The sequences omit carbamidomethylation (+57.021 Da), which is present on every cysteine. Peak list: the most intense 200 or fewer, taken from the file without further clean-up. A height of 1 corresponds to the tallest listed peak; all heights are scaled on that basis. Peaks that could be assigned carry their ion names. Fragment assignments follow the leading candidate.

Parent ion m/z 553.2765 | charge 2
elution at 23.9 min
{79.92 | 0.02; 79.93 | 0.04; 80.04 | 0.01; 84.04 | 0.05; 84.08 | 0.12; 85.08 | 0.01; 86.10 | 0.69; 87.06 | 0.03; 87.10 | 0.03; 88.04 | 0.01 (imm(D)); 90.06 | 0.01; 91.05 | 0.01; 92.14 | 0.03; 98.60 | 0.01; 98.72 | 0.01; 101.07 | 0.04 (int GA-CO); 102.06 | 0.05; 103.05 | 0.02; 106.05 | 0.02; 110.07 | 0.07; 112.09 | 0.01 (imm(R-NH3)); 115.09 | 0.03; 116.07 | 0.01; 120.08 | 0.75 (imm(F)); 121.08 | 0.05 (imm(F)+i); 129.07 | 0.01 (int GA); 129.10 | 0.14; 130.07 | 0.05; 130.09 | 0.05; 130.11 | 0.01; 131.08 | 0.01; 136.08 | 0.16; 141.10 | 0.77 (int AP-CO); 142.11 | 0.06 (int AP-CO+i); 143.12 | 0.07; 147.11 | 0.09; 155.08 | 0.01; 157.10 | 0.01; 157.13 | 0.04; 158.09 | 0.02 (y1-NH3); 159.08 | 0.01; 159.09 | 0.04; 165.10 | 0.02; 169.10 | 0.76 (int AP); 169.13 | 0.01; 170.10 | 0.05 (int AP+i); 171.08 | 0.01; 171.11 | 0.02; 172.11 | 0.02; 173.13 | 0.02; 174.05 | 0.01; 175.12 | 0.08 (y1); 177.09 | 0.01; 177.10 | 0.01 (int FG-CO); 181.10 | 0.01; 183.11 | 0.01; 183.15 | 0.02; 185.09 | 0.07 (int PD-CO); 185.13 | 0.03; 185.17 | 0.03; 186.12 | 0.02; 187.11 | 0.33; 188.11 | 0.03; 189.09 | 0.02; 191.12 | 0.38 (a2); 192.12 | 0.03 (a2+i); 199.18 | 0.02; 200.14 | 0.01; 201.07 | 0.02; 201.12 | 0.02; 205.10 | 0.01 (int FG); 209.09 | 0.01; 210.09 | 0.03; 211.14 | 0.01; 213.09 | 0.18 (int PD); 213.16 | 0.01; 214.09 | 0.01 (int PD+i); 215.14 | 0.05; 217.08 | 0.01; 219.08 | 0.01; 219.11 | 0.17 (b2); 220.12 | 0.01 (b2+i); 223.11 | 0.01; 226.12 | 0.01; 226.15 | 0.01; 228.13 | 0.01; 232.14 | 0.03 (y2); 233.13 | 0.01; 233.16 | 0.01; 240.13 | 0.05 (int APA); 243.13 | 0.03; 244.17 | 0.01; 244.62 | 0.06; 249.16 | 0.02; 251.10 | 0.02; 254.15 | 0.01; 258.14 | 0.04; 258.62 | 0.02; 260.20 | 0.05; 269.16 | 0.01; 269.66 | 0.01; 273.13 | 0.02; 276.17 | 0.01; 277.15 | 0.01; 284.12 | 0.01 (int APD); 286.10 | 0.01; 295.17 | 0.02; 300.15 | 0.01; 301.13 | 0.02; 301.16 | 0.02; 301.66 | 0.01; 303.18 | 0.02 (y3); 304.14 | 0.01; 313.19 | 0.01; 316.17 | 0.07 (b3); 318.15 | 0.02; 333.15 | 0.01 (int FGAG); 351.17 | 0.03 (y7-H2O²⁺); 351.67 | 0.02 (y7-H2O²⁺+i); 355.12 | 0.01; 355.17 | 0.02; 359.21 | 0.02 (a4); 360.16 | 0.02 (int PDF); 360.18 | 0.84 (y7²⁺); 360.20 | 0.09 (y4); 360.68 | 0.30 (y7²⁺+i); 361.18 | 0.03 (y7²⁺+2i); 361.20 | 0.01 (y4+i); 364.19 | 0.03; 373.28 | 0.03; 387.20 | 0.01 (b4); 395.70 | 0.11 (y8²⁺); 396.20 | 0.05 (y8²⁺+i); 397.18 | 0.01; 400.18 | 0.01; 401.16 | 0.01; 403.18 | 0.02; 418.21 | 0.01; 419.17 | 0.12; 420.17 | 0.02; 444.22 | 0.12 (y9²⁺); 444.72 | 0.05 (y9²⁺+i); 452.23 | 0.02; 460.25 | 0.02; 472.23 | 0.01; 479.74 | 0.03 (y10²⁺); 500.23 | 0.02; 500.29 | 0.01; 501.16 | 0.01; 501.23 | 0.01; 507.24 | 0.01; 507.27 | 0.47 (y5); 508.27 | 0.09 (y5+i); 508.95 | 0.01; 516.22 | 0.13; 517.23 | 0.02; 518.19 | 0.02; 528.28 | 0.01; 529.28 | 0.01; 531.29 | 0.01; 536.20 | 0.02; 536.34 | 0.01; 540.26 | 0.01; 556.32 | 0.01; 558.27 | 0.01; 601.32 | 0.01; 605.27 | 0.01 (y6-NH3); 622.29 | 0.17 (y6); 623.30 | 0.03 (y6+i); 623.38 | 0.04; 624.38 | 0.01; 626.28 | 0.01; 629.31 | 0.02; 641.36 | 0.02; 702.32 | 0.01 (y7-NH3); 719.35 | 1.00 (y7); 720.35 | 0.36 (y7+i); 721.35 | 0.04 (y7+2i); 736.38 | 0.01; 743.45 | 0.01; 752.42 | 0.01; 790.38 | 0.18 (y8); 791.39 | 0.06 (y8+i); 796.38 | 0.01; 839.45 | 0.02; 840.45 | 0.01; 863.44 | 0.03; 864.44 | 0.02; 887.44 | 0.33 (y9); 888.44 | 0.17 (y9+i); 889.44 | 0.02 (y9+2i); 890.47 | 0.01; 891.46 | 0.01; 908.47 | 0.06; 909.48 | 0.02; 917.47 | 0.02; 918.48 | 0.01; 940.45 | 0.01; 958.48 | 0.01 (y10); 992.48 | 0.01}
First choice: FAPAPDFGAGR
Probability correct: 0.99
Next best: none in contention
Monoisotopic mass: 1104.5352 Da; Mass error: +2.9 ppm; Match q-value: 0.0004; Taxon: Thermoclostridium stercorarium; Precursor neutral mass: 1104.538 Da; Residues whose order the peaks leave open: none

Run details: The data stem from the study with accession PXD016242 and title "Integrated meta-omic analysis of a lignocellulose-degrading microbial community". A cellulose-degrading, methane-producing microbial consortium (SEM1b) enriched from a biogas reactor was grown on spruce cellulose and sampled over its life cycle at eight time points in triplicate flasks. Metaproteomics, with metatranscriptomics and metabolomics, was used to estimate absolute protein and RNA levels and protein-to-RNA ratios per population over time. Recorded for this sample: organism: SEM1b microbial consortium (Ruminiclostridium thermocellum, Coprothermobacter proteolyticus, Methanothermobacter thermautotrophicus and others); material: cells from culture; medium: spruce cellulose medium; time: 38 h. Digested with trypsin. Mass spectrometer Q Exactive, fragmentation HCD.